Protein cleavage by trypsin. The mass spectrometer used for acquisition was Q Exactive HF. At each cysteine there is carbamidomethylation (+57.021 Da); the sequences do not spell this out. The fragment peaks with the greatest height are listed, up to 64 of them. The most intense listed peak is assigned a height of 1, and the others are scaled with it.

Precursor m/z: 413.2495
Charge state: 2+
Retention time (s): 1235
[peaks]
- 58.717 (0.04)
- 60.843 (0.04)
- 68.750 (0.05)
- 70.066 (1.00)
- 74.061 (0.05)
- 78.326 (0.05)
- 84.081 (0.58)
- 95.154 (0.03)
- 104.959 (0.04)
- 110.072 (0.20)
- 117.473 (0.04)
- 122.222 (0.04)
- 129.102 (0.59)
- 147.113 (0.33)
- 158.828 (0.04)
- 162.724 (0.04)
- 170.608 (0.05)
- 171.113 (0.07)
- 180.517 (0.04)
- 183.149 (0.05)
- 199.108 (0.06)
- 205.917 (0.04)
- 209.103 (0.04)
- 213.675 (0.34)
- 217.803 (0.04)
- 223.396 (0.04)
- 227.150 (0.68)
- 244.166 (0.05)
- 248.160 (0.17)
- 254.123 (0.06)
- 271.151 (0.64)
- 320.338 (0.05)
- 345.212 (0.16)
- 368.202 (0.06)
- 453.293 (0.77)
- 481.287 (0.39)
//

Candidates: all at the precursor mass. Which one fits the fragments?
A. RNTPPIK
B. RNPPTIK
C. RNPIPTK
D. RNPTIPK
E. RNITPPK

C

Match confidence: near certain, 98%
Explained peaks: {"Imm-P": 70.07, "a4": 453.29, "b2": 271.15, "y1-H2O": 129.10, "Imm-K-NH3": 84.08, "b4": 481.29, "y1": 147.11, "y2": 248.16, "y3": 345.21, "int. PT-CO": 171.11, "b3": 368.20, "int. PT": 199.11, "b2-NH3": 254.12, "Imm-T": 74.06}